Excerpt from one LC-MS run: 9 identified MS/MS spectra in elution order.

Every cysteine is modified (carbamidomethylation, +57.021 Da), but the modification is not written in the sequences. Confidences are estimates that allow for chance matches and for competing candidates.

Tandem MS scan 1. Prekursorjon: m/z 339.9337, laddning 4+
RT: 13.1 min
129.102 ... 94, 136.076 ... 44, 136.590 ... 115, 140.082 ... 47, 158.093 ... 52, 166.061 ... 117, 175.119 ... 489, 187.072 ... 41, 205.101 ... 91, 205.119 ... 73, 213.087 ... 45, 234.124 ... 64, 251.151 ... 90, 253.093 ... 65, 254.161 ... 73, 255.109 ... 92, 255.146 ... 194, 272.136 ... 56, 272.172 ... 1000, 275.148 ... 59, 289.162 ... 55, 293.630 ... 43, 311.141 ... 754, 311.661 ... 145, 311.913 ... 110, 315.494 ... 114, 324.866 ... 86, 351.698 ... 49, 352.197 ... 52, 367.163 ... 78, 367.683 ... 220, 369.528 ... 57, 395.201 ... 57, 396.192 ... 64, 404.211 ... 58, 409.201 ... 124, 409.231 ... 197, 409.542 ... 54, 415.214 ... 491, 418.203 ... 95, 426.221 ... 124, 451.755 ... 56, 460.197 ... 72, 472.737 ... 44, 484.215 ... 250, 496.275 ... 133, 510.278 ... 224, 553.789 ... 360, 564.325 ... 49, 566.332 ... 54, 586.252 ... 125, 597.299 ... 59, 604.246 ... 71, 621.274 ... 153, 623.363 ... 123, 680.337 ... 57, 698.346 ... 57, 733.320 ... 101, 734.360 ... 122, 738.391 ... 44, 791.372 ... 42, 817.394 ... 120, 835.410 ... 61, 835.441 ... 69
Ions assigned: 272.17 (y2) | 415.21 (y10^3) | 175.12 (y1) | 553.79 (y9^2) | 484.22 (int DRPD) | 510.28 (y4) | 367.68 (b6^2) | 409.23 (y3) | 255.15 (y2-NH3) | 311.66 (y10^4) | 496.28 (y8^2) | 623.36 (y5) | 734.36 (b6) | 136.59 (y2^2) | 311.91 (y10^4 M+1) | 251.15 (b2) | 254.16 (y2-H2O) | 205.12 (y3^2) | 835.44 (y7) | 253.09 (int HD) | 369.53 (y9^3) | 272.14 (int DR) | 158.09 (y1-NH3) | 352.20 (int ITH) | 213.09 (int PD) | 738.39 (y6)
Match: IHDRPDITHPR [0.99]
Modified residues: none; Chemical formula: C58H93N21O17; Observed mass: 1355.706 Da

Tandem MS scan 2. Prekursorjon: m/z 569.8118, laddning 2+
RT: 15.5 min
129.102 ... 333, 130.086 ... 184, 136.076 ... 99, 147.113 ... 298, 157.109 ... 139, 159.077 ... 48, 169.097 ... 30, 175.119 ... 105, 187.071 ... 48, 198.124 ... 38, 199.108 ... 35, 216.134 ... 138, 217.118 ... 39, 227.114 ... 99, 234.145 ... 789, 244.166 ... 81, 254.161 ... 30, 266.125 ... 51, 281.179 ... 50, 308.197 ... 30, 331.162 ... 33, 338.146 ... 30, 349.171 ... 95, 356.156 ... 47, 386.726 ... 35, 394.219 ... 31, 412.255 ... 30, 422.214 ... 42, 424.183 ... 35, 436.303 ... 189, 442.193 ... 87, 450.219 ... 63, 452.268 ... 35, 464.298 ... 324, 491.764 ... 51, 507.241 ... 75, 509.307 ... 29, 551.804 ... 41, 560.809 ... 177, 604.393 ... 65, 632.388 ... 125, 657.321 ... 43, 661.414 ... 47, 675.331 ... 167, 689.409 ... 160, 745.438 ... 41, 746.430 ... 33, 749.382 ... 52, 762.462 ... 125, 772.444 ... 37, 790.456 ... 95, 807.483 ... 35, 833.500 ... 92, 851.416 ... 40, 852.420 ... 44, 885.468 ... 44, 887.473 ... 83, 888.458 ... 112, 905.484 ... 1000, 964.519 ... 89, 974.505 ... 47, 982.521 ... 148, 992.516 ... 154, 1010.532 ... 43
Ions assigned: 905.48 (b9) | 234.15 (y2) | 129.10 (y1-H2O) | 464.30 (b4) | 147.11 (y1) | 436.30 (a4) | 130.09 (y1-NH3) | 560.81 (p-H2O^2) | 675.33 (y7) | 689.41 (b7) | 992.52 (b10) | 982.52 (y10) | 216.13 (y2-H2O) | 632.39 (b6) | 762.46 (a8) | 888.46 (b9-NH3) | 790.46 (b8) | 349.17 (y3) | 964.52 (a10) | 442.19 (int PAGTN(+0.98)) | 887.47 (b9-H2O) | 507.24 (y5) | 604.39 (a6) | 450.22 (y4) | 491.76 (y10^2) | 281.18 (b5^2) | 159.08 (int GT) | 974.51 (b10-H2O) | 661.41 (a7) | 885.47 (y9) | 657.32 (y7-H2O) | 217.12 (y2-NH3) | 772.44 (b8-H2O) | 386.73 (b8-H2O^2) | 331.16 (y3-H2O) | 254.16 (b2) | 308.20 (int PPL) | 169.10 (int PA)
Match: RPPLPAGTN(+0.98)SK [0.90]
Modified residues: deamidation on N9; Chemical formula: C49H83N15O16; Observed mass: 1137.609 Da

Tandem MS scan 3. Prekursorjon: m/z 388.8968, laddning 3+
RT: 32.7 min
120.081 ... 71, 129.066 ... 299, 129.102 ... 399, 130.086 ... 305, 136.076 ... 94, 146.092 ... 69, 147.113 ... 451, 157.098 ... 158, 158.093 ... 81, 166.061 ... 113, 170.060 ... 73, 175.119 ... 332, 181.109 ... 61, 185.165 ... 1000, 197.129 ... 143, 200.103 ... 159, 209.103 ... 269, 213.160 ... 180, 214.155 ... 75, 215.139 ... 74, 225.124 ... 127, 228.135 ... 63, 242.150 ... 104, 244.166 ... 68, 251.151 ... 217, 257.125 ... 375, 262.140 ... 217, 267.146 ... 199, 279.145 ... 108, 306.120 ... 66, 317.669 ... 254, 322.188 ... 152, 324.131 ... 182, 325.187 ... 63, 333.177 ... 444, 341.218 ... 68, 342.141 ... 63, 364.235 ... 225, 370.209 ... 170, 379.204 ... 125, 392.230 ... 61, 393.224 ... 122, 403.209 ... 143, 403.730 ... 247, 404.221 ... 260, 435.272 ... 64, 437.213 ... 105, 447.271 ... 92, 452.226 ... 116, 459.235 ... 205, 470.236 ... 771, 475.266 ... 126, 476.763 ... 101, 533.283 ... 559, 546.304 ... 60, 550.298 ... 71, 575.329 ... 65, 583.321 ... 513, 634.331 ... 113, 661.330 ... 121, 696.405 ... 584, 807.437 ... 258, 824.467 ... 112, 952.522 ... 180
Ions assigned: 185.17 (a2) | 470.24 (y4) | 696.41 (y6) | 583.32 (y5) | 147.11 (y1) | 333.18 (y3) | 129.10 (y1-H2O) | 257.13 (int GAQ) | 130.09 (y1-NH3) | 129.07 (int GA) | 209.10 (int HA) | 404.22 (y7-NH3^2) | 807.44 (y7-NH3) | 403.73 (y7-H2O^2) | 364.24 (int LIH) | 262.14 (y2) | 251.15 (int IH) | 324.13 (int HAD) | 952.52 (y9) | 213.16 (b2) | 370.21 (int GAQL) | 200.10 (int AQ) | 157.10 (int VG) | 322.19 (int IHA) | 452.23 (y4-H2O) | 824.47 (y7) | 437.21 (int IHAD) | 242.15 (int QL) | 476.76 (y9^2) | 214.16 (int QL-CO) | 341.22 (b4) | 435.27 (int LIHA) | 228.14 (int VGA) | 181.11 (int HA-CO)
Match: IVGAQLIHADK [0.99]
Modified residues: none; Chemical formula: C52H89N15O15; Observed mass: 1163.669 Da

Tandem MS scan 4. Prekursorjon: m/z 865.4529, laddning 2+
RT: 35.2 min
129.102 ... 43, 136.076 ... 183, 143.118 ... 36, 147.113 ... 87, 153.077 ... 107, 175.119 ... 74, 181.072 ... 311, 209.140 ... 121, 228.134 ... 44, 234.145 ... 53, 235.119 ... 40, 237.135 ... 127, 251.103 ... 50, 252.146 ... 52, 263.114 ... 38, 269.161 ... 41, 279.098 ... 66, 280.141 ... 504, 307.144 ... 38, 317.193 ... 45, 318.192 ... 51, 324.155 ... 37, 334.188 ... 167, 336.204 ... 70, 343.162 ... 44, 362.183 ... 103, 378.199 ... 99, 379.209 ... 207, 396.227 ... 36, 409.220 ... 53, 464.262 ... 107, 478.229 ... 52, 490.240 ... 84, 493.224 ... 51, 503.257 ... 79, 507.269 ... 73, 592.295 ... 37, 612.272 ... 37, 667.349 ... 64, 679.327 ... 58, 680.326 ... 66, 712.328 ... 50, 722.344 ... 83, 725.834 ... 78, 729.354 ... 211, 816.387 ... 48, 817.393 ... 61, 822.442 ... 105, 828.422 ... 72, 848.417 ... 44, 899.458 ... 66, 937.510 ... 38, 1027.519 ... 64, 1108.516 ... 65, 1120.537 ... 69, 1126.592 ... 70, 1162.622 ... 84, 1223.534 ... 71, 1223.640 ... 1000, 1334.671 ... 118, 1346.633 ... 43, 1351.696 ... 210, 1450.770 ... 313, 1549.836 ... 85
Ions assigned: 1223.64 (y12) | 280.14 (b2) | 1450.77 (y14) | 181.07 (b1) | 729.35 (y7) | 1351.70 (y13) | 379.21 (b3) | 1334.67 (y13-NH3) | 153.08 (a1) | 1549.84 (y15) | 490.24 (b4-NH3) | 503.26 (y5) | 175.12 (y1) | 507.27 (b4) | 828.42 (y8) | 1126.59 (y11) | 899.46 (y9) | 667.35 (y13-H2O^2) | 1027.52 (y10) | 252.15 (a2) | 712.33 (y7-NH3) | 317.19 (y3) | 228.13 (int VQ) | 396.23 (int PVQA)
Match: (+43.01)-HVVQPVQAVPEGEAAR [0.99]
Modified residues: carbamylation on the N-terminus; Chemical formula: C74H120N24O24; Observed mass: 1728.891 Da

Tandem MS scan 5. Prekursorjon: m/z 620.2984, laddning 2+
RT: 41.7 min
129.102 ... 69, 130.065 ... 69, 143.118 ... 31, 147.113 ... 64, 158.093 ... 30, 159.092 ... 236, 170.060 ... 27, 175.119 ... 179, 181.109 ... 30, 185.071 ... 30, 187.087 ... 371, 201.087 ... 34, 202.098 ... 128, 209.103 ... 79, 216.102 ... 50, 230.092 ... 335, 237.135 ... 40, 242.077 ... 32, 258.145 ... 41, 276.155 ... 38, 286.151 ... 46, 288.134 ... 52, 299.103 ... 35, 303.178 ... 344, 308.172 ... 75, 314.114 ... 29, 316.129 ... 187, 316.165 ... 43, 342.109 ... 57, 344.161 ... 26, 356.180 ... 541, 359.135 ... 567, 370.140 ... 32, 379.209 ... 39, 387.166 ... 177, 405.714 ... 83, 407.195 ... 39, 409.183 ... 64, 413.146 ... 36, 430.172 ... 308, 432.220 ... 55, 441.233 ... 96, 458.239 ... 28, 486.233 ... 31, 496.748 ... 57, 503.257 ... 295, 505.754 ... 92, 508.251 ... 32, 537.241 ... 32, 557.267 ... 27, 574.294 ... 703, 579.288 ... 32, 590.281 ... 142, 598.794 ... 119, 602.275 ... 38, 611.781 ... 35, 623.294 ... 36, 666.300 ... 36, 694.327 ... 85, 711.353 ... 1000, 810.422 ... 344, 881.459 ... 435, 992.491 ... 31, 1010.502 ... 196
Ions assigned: 711.35 (y6) | 574.29 (y5) | 359.14 (b2) | 356.18 (y6^2) | 881.46 (y8) | 810.42 (y7) | 303.18 (y2) | 230.09 (b1) | 430.17 (b3) | 503.26 (y4) | 159.09 (imm W) | 1010.50 (y9) | 175.12 (y1) | 202.10 (a1) | 441.23 (y8^2) | 505.75 (y9^2) | 694.33 (y6-NH3) | 405.71 (y7^2) | 209.10 (int HA) | 308.17 (int AVH) | 409.18 (int HAAE) | 496.75 (y9-H2O^2) | 432.22 (y3) | 286.15 (y2-NH3) | 237.14 (int VH) | 379.21 (int AVHA) | 666.30 (b5) | 611.78 (p-NH3^2) | 201.09 (int EA) | 992.49 (y9-H2O) | 486.23 (y4-NH3) | 181.11 (int HA-CO) | 158.09 (y1-NH3) | 557.27 (y5-NH3)
Match: (+43.01)-WEAVHAAEQR [0.99]
Modified residues: carbamylation on the N-terminus; Chemical formula: C53H78N18O17; Observed mass: 1238.582 Da

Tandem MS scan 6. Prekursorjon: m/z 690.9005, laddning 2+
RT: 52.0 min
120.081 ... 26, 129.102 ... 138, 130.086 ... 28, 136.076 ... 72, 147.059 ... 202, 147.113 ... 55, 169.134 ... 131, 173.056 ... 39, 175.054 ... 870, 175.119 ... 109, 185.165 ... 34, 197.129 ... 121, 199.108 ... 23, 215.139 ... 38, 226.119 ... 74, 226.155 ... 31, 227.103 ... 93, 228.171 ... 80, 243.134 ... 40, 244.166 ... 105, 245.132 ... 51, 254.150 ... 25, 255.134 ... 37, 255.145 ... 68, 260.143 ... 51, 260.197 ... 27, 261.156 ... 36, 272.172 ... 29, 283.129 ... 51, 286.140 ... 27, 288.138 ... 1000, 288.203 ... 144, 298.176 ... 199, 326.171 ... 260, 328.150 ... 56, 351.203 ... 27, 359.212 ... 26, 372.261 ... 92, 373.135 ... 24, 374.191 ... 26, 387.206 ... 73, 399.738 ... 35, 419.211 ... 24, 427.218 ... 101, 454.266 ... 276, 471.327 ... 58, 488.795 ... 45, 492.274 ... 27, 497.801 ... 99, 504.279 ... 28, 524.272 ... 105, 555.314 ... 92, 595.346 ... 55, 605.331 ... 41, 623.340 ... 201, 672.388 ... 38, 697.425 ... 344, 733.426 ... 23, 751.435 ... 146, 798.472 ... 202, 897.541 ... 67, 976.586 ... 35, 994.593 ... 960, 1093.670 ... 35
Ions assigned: 288.14 (b2) | 994.59 (y9) | 175.05 (b1) | 697.43 (y6) | 454.27 (int PEVK) | 326.17 (int PEV) | 147.06 (a1) | 798.47 (y7) | 623.34 (int PVTPEV) | 298.18 (int PVT) | 129.10 (y1-H2O) | 169.13 (int VP-CO) | 197.13 (int VP) | 244.17 (y2) | 524.27 (int PVTPE) | 427.22 (int VTPE) | 497.80 (y9^2) | 227.10 (int PE) | 372.26 (y3) | 228.17 (int VK) | 387.21 (b3) | 897.54 (y8) | 471.33 (y4) | 328.15 (int TPE) | 147.11 (y1) | 260.14 (a2) | 488.80 (y9-H2O^2) | 976.59 (y9-H2O) | 399.74 (y7^2) | 1093.67 (y10) | 226.16 (y2-H2O) | 130.09 (y1-NH3) | 359.21 (a3) | 199.11 (int TP)
Match: (+43.01)-MLVPVTPEVKPK [0.99]
Modified residues: carbamylation on the N-terminus; Chemical formula: C63H109N15O17S; Observed mass: 1379.786 Da

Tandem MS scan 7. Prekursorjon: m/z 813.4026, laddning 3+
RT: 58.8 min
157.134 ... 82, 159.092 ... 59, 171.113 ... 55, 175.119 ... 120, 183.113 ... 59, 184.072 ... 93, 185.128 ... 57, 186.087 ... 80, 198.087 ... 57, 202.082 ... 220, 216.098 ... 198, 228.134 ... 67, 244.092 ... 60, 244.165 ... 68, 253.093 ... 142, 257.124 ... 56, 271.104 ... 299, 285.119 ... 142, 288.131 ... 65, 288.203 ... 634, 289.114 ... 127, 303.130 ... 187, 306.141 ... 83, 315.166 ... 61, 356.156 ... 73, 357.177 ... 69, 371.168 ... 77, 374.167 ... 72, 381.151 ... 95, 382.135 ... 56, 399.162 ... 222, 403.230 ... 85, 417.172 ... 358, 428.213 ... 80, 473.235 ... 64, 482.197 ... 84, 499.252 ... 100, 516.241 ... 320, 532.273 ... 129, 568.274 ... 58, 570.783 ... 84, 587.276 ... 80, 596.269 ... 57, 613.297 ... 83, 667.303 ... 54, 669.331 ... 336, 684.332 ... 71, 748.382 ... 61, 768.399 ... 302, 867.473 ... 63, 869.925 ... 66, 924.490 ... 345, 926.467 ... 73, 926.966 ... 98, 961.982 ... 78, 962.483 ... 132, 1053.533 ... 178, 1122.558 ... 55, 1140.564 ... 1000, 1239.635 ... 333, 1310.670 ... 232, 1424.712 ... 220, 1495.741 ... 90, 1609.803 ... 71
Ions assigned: 1140.56 (y10) | 288.20 (y2) | 417.17 (b4) | 924.49 (y8) | 669.33 (y5) | 1239.64 (y11) | 516.24 (b5) | 768.40 (y6) | 271.10 (b3-H2O) | 1310.67 (y12) | 399.16 (b4-H2O) | 202.08 (b2) | 1424.71 (y13) | 216.10 (int SQ) | 303.13 (int SSQ) | 1053.53 (y9) | 285.12 (int SSQ-H2O) | 962.48 (y18^2 M+1) | 532.27 (y4) | 289.11 (b3) | 175.12 (y1) | 926.97 (y17^2 M+1) | 184.07 (b2-H2O) | 1495.74 (y14) | 403.23 (y3) | 570.78 (y10^2) | 157.13 (int AL-CO) | 428.21 (int ALEN) | 587.28 (b6) | 186.09 (int NA) | 961.98 (y18^2) | 371.17 (int NANA) | 926.47 (y17^2) | 1609.80 (y15) | 357.18 (int LEN) | 228.13 (int QV) | 869.93 (y16^2) | 867.47 (y7) | 315.17 (int SQV) | 748.38 (y14^2) | 244.09 (int EN) | 185.13 (int AL) | 198.09 (int SQ-H2O) | 382.14 (int HED) | 257.12 (int ANA) | 171.11 (int VA) | 1122.56 (y10-H2O)
Match: (+43.01)-ASSQVALENANAVSEGVVHEDLR [0.99]
Modified residues: carbamylation on the N-terminus; Chemical formula: C100H164N32O39; Observed mass: 2437.186 Da

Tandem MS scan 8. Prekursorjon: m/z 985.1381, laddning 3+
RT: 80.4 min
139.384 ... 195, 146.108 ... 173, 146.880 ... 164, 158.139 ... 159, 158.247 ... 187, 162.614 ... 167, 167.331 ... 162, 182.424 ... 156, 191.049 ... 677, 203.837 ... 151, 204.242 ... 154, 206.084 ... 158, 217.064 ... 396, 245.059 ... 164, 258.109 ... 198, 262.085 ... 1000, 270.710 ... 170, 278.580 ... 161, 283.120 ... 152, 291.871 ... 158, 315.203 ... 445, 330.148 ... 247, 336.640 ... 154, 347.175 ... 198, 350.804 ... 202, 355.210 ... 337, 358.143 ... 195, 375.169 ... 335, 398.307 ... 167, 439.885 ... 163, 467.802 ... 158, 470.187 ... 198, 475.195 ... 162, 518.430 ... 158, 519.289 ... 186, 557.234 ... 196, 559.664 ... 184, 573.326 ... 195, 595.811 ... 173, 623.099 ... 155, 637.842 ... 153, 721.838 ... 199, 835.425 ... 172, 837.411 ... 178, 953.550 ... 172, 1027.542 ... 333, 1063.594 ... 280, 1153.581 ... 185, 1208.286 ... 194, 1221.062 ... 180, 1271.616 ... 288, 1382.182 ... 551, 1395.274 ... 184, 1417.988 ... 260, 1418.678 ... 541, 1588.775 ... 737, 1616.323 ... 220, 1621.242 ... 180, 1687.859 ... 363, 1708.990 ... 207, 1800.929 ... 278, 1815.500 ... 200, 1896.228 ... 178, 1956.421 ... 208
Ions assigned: 262.09 (b2) | 1588.78 (y14) | 191.05 (b1) | 1382.18 (y25^2) | 1418.68 (y12) | 1687.86 (y15) | 355.21 (y3) | 375.17 (b3) | 1027.54 (y9) | 1271.62 (y11) | 1800.93 (y16) | 347.18 (a3) | 835.43 (y15-H2O^2)
Match: (+43.01)-M(+15.99)ALQEASEAYLVGLFEDTNLCAIHAK [0.90]
Modified residues: carbamylation on the N-terminus and oxidation on M1; Chemical formula: C128H201N33O43S2; Observed mass: 2952.392 Da

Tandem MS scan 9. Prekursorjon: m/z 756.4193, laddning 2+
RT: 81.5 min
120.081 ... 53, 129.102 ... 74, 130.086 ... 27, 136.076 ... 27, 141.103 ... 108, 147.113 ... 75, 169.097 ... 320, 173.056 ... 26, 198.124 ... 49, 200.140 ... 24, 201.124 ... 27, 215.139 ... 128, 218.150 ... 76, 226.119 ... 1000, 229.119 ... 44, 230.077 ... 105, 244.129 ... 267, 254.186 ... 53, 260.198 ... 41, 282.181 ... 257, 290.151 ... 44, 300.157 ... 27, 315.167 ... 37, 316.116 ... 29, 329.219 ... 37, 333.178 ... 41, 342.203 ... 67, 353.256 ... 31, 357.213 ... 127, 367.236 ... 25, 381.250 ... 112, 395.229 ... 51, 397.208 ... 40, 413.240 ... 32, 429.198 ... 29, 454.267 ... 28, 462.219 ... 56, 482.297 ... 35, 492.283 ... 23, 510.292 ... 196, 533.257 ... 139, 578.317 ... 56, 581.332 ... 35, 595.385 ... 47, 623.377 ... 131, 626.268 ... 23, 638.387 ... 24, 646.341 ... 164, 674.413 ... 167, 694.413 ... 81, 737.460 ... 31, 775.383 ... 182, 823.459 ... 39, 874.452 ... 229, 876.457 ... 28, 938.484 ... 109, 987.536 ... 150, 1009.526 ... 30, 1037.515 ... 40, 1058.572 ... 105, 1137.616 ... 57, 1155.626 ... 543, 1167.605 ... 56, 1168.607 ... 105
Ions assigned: 226.12 (b2-H2O) | 1155.63 (y11) | 169.10 (int PA) | 244.13 (b2) | 282.18 (int LPA) | 874.45 (y8) | 510.29 (int PAIVE) | 775.38 (y7) | 646.34 (y6) | 987.54 (y9) | 533.26 (y5) | 623.38 (int PAIVEL) | 357.21 (b3) | 381.25 (int PAIV) | 141.10 (int PA-CO) | 1058.57 (y10) | 218.15 (y2) | 147.11 (y1) | 129.10 (y1-H2O) | 342.20 (int IVE) | 1137.62 (y11-H2O) | 578.32 (y11^2) | 462.22 (y4) | 229.12 (int VE) | 333.18 (y3) | 315.17 (y3-H2O) | 329.22 (a3) | 413.24 (int AIVE) | 737.46 (b7) | 316.12 (int AED) | 429.20 (int LAED) | 454.27 (b4) | 130.09 (y1-NH3) | 201.12 (y2-NH3) | 200.14 (y2-H2O) | 638.39 (b6)
Match: (+43.01)-SLLPAIVELAEDAK [0.99]
Modified residues: carbamylation on the N-terminus; Chemical formula: C67H114N16O23; Observed mass: 1510.824 Da

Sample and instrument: Origin (species): Homo sapiens. Conditions of this sample: clinical group: histologically normal; time: adult; material: CD4+ T cells; extract: basic reversed-phase peptide fractionation; method: basic reversed-phase fractionation, LTQ Orbitrap Elite; fraction: 19. How were the ions fragmented? By HCD.